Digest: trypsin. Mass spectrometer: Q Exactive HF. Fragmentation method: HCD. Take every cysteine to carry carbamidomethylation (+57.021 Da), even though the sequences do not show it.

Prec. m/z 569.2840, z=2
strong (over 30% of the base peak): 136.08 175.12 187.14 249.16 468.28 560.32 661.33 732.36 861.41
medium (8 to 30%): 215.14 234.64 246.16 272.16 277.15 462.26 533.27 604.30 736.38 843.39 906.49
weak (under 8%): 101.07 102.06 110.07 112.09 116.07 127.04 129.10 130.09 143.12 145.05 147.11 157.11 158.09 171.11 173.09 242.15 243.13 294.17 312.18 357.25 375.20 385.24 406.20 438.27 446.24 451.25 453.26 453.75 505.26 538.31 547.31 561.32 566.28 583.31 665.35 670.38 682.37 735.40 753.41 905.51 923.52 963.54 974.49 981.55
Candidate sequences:
#1 YIEAGASAEAR (99%)
Elemental formula: C48H76N14O18
Theoretical neutral mass: 1136.5462 Da
Explained intensity: 58%
Backbone bonds with an ion: 10 of 10
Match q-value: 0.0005
Residues whose order the peaks leave open: none
Fragment ions: 175.12 -> y1, 246.16 -> y2, 375.20 -> y3, 446.24 -> y4, 533.27 -> y5, 604.30 -> y6, 661.33 -> y7, 732.36 -> y8, 861.41 -> y9, 974.49 -> y10, 277.15 -> b2, 406.20 -> b3, 157.11 -> y1-18, 158.09 -> y1-17, 843.39 -> y9-18, 249.16 -> a2, 215.14 -> IE-28 internal, 243.13 -> IE internal, 102.06 -> Imm-E, 112.09 -> Imm-R-17, 136.08 -> Imm-Y